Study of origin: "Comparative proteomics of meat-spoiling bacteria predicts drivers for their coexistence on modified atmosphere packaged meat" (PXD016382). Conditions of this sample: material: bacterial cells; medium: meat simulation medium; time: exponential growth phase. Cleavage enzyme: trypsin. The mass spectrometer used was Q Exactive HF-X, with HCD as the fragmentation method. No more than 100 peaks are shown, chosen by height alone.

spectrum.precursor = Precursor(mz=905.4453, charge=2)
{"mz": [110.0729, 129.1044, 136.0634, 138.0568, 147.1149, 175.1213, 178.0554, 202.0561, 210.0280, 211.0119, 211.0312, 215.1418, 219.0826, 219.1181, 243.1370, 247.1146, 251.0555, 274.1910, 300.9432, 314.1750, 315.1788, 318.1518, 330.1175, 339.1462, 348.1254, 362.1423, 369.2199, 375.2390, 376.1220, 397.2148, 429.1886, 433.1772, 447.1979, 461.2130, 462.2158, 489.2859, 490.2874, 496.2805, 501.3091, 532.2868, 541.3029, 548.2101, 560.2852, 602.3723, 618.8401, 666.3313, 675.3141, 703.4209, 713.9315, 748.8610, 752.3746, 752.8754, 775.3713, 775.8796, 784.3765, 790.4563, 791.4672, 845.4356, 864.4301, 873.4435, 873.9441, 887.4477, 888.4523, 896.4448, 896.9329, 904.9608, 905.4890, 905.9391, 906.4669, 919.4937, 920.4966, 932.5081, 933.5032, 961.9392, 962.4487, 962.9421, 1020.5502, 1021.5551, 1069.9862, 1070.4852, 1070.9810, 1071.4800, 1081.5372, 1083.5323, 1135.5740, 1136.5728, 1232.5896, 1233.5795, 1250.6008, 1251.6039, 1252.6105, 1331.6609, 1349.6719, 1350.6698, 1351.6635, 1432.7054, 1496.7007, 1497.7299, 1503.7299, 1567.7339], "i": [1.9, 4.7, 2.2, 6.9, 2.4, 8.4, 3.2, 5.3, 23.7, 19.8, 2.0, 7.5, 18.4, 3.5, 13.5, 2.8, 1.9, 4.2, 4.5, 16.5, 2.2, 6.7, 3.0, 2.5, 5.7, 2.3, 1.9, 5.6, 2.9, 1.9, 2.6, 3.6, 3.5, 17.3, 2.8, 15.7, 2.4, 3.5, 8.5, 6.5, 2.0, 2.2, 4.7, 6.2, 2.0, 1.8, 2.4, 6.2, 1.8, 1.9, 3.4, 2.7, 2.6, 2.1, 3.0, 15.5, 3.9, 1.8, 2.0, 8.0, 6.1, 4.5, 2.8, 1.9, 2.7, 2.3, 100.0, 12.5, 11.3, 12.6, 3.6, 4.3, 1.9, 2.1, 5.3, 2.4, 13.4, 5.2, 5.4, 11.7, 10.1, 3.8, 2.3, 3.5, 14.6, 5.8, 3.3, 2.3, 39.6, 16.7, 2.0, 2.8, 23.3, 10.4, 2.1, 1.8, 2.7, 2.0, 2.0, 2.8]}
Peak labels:
* 175.1213 = y1 +R
* 274.1910 = y2 +V
* 375.2390 = y3 +T
* 489.2859 = y4 +N
* 602.3723 = y5 +I
* 703.4209 = y6 +T
* 790.4563 = y7 +S
* 919.4937 = y8 +E
* 1020.5502 = y9 +T
* 1135.5740 = y10 +D
* 1250.6008 = y11 +D
* 1349.6719 = y12 +V
* 1496.7007 = y13 +M[+15.9949]
* 748.8610 = y13^2+
* 1567.7339 = y14 +A
* 784.3765 = y14^2+
* 243.1370 = b2 +LE
* 314.1750 = b3 +A
* 461.2130 = b4 +M[+15.9949]
* 560.2852 = b5 +V
* 675.3141 = b6 +D
* 1232.5896 = y11-18
* 1331.6609 = y12-18
* 666.3313 = y12-18^2+
* 1432.7054 = y13-64
* 752.3746 = y14-64^2+
* 775.3713 = y14-18^2+
* 397.2148 = b4-64
* 496.2805 = b5-64
* 215.1418 = a2
* 532.2868 = a5
* 873.4435 = precursor-64^2+
* 896.4448 = precursor-18^2+
* 896.9329 = precursor-17^2+
* 219.0826 = internal AM[+15.9949]
* 219.1181 = internal M[+15.9949]V-28
* 247.1146 = internal M[+15.9949]V
* 318.1518 = internal AM[+15.9949]V
* 330.1175 = internal EAM[+15.9949]-18
* 348.1254 = internal EAM[+15.9949]
* 362.1423 = internal M[+15.9949]VD
* 447.1979 = internal EAM[+15.9949]V
* 315.1788 = b3 13C
* 462.2158 = b4 13C
* 490.2874 = y4 13C
* 752.8754 = y14-64^2+ 13C
* 775.8796 = y14-18^2+ 13C
* 873.9441 = precursor-64^2+ 13C
* 920.4966 = y8 13C
* 1021.5551 = y9 13C
* 1136.5728 = y10 13C
* 1251.6039 = y11 13C
* 1252.6105 = y11 13C2
* 1350.6698 = y12 13C
* 1351.6635 = y12 13C2
ID: LEAM[+15.9949]VDDTESTINTVR
ID confidence: 99%
Modified residues: oxidation on M4 | Elemental formula: C73H124N20O31S | Error: +16.5 ppm | Matched intensity: 56% | Bond coverage: 14 of 15 | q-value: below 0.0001 | Neutral mass: 1808.876 Da